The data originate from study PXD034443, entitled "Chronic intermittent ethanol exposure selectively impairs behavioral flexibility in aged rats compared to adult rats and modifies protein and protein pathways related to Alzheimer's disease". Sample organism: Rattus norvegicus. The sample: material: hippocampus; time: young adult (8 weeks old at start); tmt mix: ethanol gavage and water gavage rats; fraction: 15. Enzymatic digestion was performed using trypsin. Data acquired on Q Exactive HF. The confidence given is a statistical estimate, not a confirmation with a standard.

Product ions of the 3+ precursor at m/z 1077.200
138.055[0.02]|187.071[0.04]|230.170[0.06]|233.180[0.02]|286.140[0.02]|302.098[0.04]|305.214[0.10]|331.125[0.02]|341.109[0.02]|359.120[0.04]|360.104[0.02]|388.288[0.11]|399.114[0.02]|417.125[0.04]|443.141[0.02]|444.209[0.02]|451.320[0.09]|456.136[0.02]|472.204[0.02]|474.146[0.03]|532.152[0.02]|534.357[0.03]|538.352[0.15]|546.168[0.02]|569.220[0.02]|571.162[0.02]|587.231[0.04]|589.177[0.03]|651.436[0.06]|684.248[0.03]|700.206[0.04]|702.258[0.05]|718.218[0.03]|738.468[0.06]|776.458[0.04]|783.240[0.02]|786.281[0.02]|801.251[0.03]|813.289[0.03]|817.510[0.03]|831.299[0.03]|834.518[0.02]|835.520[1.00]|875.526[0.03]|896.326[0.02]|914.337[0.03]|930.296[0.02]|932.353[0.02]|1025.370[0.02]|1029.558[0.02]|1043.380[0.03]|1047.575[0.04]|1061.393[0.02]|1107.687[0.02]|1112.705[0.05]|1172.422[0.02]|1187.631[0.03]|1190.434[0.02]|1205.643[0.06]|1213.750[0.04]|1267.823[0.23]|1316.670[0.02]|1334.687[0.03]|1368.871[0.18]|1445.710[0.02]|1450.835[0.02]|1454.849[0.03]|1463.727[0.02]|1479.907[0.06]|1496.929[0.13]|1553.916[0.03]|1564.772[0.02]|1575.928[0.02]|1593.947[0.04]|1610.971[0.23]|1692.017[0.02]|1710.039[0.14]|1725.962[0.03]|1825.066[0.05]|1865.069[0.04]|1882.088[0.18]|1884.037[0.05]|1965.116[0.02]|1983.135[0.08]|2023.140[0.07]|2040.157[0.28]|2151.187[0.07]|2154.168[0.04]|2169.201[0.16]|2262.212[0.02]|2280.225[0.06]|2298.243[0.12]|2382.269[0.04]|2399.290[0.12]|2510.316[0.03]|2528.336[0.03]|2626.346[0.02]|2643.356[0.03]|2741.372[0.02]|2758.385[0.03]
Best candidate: IGDGEDDETEEGTGDVNQTK[TMTpro]PSLSK[TMTpro]
Confidence: almost certain, 99%
Modifications: a TMTpro tag on K20 and a TMTpro tag on K25
Chemical formula: C121[13C]14H219N31[15N]4O55
Theoretical neutral mass: 3228.5767 Da
Backbone bonds with an ion: 21 of 24
Protein's organism: Rattus norvegicus
Neutral mass: 3228.578 Da
Interpreted peaks: 187.071 (internal GE), 286.140 (b3), 302.098 (internal DGE), 305.214 (intact tag), 331.125 (internal GTGD), 359.120 (internal GDGE), 360.104 (internal EDD), 417.125 (internal DGED), 444.209 (a5), 451.320 (y1), 472.204 (b5), 534.357 (internal TK[TMTpro]), 538.352 (y2), 569.220 (b6-H2O), 587.231 (b6), 651.436 (y3), 684.248 (b7-H2O), 702.258 (b7), 738.468 (y4), 776.458 (internal NQTK[TMTpro]), 813.289 (b8-H2O), 817.510 (y5-H2O), 831.299 (b8), 835.520 (y5), 914.337 (b9-H2O), 932.353 (b9), 1043.380 (b10-H2O), 1061.393 (b10), 1172.422 (b11-H2O), 1190.434 (b11), 1267.823 (y6), 1368.871 (y7), 1463.727 (y22-H2O^2+), 1479.907 (y8-NH3), 1496.929 (y8), 1593.947 (y9-NH3), 1610.971 (y9), 1692.017 (y10-H2O), 1710.039 (y10), 1825.066 (y11), 1865.069 (y12-NH3), 1882.088 (y12), 1965.116 (y13-H2O), 1983.135 (y13), 2023.140 (y14-NH3), 2040.157 (y14), 2151.187 (y15-H2O), 2169.201 (y15), 2280.225 (y16-H2O), 2298.243 (y16), 2382.269 (y17-NH3), 2399.290 (y17), 2510.316 (y18-H2O), 2528.336 (y18), 2626.346 (y19-NH3), 2643.356 (y19), 2741.372 (y20-NH3), 2758.385 (y20)